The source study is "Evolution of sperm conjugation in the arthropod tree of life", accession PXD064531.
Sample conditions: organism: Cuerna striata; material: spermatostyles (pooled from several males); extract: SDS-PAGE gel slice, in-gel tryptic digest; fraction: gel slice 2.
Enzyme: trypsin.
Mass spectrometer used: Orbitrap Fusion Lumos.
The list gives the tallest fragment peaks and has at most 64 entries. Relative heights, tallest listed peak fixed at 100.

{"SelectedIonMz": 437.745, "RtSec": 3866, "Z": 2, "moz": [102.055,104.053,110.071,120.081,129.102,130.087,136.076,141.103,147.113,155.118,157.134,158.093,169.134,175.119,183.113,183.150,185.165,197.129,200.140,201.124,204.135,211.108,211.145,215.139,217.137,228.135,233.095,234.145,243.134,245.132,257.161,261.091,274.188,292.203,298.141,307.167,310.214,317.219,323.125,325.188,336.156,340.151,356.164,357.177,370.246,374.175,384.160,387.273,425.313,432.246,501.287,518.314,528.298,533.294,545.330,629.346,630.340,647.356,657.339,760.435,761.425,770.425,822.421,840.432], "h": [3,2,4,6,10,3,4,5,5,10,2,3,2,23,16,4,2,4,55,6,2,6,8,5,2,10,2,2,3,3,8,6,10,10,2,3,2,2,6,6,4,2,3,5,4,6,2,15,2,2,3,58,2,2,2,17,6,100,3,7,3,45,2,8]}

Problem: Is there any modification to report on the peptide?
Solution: The answer is no.

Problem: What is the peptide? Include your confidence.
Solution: NLEMLVR, probability 0.99

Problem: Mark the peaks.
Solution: E immonium = 102.055 | M immonium = 104.053 | y1-NH3 = 158.093 | y1 = 175.119 | a2 = 200.140 | b2-NH3 = 211.108 | int. LE-CO = 215.139 | int. ML-CO = 217.137 | b2 = 228.135 | int. EM-CO = 233.095 | int. LE = 243.134 | int. ML = 245.132 | y2-NH3 = 257.161 | int. EM = 261.091 | y2 = 274.188 | b3-NH3 = 340.151 | int. LEM-H2O = 356.164 | b3 = 357.177 | y3-NH3 = 370.246 | int. LEM = 374.175 | y3 = 387.273 | y4-NH3 = 501.287 | y4 = 518.314 | y5-H2O = 629.346 | y5 = 647.356 | y6 = 760.435

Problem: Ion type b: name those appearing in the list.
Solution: b2 and b3.

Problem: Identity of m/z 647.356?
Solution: Assignment for m/z 647.356: y5, i.e. the last 5 residues (EMLVR), charge 1+.

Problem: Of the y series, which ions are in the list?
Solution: y1, y2, y3, y4, y5 and y6.